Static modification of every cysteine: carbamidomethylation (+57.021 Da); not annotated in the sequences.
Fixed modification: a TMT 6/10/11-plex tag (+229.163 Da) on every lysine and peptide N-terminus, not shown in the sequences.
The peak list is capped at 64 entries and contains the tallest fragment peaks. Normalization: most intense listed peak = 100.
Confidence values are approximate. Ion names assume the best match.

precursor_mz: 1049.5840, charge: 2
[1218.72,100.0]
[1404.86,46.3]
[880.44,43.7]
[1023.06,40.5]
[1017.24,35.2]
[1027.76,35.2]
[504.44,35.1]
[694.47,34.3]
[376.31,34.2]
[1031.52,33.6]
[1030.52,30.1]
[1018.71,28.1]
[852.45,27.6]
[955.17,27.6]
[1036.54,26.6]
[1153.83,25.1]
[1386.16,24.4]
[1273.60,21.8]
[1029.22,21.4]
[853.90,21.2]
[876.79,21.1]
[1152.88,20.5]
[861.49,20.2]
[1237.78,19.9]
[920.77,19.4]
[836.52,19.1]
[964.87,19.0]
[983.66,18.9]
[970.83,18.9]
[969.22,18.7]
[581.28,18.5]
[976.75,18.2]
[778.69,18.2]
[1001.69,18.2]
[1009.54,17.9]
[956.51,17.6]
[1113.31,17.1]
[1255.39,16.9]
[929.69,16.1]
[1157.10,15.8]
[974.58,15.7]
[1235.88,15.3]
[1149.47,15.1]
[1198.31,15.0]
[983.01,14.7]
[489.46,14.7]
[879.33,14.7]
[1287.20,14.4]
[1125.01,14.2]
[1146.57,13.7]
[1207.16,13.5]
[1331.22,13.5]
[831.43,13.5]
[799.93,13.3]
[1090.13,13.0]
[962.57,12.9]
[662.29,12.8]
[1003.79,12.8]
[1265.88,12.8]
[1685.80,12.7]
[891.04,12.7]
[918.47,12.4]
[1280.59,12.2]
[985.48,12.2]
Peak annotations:
376.31,y1
504.44,y2
861.49,y5
974.58,y6
1218.72,y8
1404.86,y9
581.28,b3
694.47,b4
880.44,b5
1237.78,b8
852.45,a5
Interpretation: TYSLWPFLLEDQK (confidence 0.99)
Elemental formula: C95[13C]8H154N18[15N]2O26
Bond coverage: 7 of 12
Organism: Homo sapiens
Residues whose order the peaks leave open: T1-S3, P6-F7, L9-D11

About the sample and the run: Derived from Homo sapiens. Recorded for this sample: fraction: 5. Proteins were cut into peptides with trypsin. Recorded with CID fragmentation (instrument: Orbitrap Fusion Lumos). Expect fragment mass errors of up to 0.5 m/z.